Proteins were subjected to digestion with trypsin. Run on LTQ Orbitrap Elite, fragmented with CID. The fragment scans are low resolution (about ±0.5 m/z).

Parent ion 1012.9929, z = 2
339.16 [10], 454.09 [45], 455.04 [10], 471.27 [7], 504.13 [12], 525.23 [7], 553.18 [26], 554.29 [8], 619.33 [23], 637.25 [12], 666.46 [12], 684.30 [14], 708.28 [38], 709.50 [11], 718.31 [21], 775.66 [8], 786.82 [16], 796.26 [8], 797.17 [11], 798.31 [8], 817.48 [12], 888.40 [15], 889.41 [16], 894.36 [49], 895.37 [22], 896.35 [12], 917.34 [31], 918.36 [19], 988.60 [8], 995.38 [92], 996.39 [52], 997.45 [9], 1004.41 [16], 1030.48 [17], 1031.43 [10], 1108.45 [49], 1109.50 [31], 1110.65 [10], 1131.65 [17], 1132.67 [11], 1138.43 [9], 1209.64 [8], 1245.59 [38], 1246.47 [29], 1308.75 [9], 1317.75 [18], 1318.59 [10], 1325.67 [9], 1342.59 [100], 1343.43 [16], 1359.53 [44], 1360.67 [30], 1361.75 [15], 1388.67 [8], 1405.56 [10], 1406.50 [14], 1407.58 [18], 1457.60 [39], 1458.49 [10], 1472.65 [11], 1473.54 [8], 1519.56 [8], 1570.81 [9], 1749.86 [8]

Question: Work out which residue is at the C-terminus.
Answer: R, arginine.

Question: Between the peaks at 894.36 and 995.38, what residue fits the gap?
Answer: The gap amounts to 101.02; the matching residue is threonine (T) at residue mass 101.05.

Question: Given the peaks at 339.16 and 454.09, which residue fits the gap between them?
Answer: Gap: 114.93 | Match: aspartate (D) | Residue mass: 115.03

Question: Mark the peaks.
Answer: y5 (637.25) | y6 +A (708.28) | y8 +GE (894.36) | y9 +T (995.38) | y10 +L (1108.45) | y11 +H (1245.59) | y12 +N (1359.53) | y13 +I (1472.65) | y14(2+) +V (786.82) | b3 +(-17.03)-QQV (339.16) | b4 +D (454.09) | b5 +V (553.18) | b8 +INH (917.34) | b9 +L (1030.48) | b10 +T (1131.65) | b13 +GEA (1388.67) | b14 +M (1519.56) | b16 +TE (1749.86) | y5-H2O (619.33) | y12-NH3 (1342.59) | a5 (525.23) | a8 (889.41) | b4 iso1 (455.04) | b5 iso1 (554.29) | y8 iso1 (895.37) | b8 iso1 (918.36) | y9 iso1 (996.39) | b9 iso1 (1031.43) | y10 iso1 (1109.50) | b10 iso1 (1132.67) | y11 iso1 (1246.47) | y12-NH3 iso1 (1343.43) | y12 iso1 (1360.67) | y13 iso1 (1473.54)

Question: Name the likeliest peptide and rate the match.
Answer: (-17.03)-QQVDVINHLTGEAMTETR
Reliability: 0.99

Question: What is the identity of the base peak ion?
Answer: You are looking at y12-NH3 at m/z 1342.59, which corresponds to the last 12 residues (NHLTGEAMTETR), charge 1+ after loss of ammonia.

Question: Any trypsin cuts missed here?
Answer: Zero.

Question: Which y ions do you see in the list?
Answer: y5, y6, y8, y9, y10, y11, y12, y13 and y14.

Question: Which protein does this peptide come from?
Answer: Glyoxalase ElbB (elbB, P0ABU5), residues 44 to 61.